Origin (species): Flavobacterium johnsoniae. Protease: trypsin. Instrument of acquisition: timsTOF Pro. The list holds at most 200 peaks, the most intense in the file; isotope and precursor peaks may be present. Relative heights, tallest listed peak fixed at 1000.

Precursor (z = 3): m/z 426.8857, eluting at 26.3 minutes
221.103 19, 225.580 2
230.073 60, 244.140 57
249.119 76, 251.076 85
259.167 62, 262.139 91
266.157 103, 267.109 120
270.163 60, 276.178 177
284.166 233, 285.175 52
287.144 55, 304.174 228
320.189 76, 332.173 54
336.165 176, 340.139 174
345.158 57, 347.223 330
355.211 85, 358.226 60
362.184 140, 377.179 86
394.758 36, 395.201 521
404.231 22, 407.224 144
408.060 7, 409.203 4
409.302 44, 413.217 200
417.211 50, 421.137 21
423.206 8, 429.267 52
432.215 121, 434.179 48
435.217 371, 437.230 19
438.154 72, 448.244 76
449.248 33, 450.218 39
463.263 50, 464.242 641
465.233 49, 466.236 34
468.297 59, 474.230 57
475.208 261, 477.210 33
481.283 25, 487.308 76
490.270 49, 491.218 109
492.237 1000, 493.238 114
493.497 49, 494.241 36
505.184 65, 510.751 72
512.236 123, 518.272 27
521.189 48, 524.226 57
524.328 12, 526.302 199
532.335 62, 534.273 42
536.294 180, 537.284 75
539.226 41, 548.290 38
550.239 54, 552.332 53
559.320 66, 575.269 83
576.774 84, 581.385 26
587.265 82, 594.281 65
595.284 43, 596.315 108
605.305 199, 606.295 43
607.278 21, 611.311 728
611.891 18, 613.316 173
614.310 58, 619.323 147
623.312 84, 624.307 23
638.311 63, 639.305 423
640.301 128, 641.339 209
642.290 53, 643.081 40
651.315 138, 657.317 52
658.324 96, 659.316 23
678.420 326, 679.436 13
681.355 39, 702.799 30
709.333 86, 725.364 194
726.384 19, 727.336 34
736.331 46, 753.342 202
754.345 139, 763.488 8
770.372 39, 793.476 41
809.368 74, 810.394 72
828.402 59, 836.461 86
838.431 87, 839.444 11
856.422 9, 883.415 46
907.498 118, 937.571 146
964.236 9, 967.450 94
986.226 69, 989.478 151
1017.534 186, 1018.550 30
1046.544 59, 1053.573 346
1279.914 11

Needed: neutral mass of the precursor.
1277.635 Da, from (m/z − 1.00728) × 3.

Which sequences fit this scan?
- RFMGFNIEHK (prob. 99%)

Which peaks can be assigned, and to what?
ion	m/z
b(4)	492.237
a(5)	611.311
a(4)	464.242
y(3)-H2O	395.201
b(5)	639.305
b(3)	435.217
b(4)-NH3	475.208
y(2)	284.166
b(2)	304.174
b(6)	753.342
y(3)	413.217
y(4)	526.302
a(2)	276.178
a(3)	407.224
b(6) M+1	754.345
b(4) M+1	493.238
b(6)++	377.179
y(5)-NH3	623.312
b(4)-H2O	474.230
b(2)-NH3	287.144
b(3)-H2O	417.211
b(6)-NH3	736.331
y(6)-NH3	770.372
b(4) M+2	494.241

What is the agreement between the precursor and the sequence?
Calculated m/z: 426.8852; error: +1.1 ppm.

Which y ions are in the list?
y2, y3 and y4.

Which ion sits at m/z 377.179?
m/z 377.179: b(6)++, the first 6 residues (RFMGFN), charge 2+.